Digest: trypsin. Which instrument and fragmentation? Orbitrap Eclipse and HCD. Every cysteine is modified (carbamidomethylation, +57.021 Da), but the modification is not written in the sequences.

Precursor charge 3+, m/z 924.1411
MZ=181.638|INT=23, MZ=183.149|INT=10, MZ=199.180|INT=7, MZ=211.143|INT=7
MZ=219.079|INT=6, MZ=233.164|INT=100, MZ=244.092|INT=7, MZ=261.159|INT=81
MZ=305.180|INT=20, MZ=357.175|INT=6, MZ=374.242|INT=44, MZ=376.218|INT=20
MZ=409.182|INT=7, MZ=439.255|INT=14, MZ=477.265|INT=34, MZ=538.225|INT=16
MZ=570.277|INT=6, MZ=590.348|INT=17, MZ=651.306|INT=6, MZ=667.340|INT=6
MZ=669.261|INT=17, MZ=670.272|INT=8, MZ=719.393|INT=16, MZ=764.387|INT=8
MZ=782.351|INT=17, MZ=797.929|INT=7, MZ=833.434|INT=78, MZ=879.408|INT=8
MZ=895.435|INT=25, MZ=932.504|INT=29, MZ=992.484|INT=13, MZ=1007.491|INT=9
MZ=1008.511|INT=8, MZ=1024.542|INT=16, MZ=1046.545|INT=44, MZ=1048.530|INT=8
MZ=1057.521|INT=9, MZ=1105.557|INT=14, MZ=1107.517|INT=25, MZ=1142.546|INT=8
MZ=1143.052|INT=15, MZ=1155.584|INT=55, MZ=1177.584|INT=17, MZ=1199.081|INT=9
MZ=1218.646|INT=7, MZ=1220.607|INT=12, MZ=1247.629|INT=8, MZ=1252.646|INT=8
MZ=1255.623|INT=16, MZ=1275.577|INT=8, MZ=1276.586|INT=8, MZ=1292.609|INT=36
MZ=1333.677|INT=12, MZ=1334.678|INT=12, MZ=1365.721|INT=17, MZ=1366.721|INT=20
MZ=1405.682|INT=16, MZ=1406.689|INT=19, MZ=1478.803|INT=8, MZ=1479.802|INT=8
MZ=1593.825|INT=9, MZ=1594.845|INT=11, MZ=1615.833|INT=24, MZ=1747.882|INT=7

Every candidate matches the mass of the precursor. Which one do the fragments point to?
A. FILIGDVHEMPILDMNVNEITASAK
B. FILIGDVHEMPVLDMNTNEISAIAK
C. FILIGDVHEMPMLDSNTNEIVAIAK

A, sequence FILIGDVHEMPILDMNVNEITASAK. How many b and y ions does each candidate match? 22 for A, 10 for B and 10 for C.

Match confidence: confident, 99%
Annotation: int. PI-CO (183.149), int. PI (211.143), a2 (233.164), int. NE (244.092), b2 (261.159), y3 (305.180), int. NEI (357.175), b3 (374.242), y4 (376.218), int. GDVH (409.182), int. PILD (439.255), y5 (477.265), y6 (590.348), y7 (719.393), y8 (833.434), y9 (932.504), b9 (1024.542), y10 (1046.545), y21++ (1142.546), y21++ isotope (1143.052), b10 (1155.584), y11 (1177.584), y22++ (1199.081), b11 (1252.646), y23++ (1255.623), y12-NH3 (1275.577), y12-NH3 isotope (1276.586), y12 (1292.609), b12 (1365.721), b12 isotope (1366.721), b13 (1478.803), b13 isotope (1479.802), b14 (1593.825), y15 (1615.833)